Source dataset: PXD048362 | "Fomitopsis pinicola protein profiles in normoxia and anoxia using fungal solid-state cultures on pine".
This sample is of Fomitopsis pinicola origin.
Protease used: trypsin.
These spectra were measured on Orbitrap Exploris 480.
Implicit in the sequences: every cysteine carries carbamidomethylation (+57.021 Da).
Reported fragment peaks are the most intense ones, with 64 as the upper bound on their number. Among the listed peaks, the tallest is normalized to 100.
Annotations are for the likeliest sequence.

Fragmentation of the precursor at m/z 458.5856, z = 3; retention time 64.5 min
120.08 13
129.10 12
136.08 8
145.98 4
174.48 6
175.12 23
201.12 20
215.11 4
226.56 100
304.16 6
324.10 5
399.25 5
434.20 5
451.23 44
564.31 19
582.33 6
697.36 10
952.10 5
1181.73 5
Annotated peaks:
* 175.12 = y1
* 304.16 = y2
* 451.23 = y3
* 564.31 = y4
* 697.36 = b6
* 434.20 = y3-NH3
* 201.12 = a2
* 120.08 = immonium F
Candidate sequences: {"DIKPENLLFER": "99%"}
Molecular formula: C62H100N16O19; Monoisotopic mass: 1372.7351 Da; Mass error: -0.1 ppm; Cleavages seen: 5 of 10; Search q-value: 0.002; Precursor neutral mass: 1372.735 Da; Stretches of unproven order: D1-N6